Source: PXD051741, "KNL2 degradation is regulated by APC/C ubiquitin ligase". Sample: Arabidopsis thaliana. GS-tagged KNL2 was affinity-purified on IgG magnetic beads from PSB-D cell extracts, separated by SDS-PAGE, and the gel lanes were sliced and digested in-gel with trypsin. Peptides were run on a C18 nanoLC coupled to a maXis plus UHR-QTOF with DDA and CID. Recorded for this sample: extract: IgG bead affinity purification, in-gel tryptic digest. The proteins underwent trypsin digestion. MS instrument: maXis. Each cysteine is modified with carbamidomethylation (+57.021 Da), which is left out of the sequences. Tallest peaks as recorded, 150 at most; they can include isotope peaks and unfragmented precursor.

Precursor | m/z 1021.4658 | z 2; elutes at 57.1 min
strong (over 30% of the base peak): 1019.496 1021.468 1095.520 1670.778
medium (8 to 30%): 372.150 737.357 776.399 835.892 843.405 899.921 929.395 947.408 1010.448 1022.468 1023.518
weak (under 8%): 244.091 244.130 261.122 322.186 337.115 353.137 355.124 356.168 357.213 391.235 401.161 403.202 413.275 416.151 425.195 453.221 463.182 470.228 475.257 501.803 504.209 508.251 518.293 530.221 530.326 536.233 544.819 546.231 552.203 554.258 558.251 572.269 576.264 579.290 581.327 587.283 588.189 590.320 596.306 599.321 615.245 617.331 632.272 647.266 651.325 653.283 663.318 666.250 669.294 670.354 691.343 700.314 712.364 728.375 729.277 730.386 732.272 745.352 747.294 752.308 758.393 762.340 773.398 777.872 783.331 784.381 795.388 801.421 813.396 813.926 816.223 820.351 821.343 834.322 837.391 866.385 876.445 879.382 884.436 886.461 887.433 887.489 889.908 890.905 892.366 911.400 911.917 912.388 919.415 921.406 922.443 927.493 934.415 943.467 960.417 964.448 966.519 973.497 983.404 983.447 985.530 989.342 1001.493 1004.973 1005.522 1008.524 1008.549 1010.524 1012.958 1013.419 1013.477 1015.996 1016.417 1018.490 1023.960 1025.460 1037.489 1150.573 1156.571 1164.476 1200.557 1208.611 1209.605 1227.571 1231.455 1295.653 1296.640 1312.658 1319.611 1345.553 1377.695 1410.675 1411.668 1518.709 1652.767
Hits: {"NEQPYDSIPNFSAADAFR": 0.99}
Calculated mass: 2040.9177 Da; Backbone bonds with an ion: 12 of 17; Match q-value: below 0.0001; Observed mass: 2040.917 Da
Marked peaks:
322.186,y2+
508.251,y4+
579.290,y5+
737.357,y7+
884.436,y8+
1095.520,y10+
1208.611,y11+
1295.653,y12+
1410.675,y13+
1670.778,y15+
835.892,y15++
899.921,y16++
964.448,y17++
244.091,b2+
372.150,b3+
632.272,b5+
747.294,b6+
834.322,b7+
947.408,b8+
1652.767,y15-H2O+
890.905,y16-H2O++
355.124,b3-NH3+
615.245,b5-NH3+
729.277,b6-H2O+
929.395,b8-H2O+
919.415,a8+
1012.958,prec-NH3++
1021.468,prec++
261.122,int. PY
463.182,int. PYDS
504.209,int. QPYD
576.264,int. PYDSI
1209.605,y11+ isotope
1411.668,y13+ isotope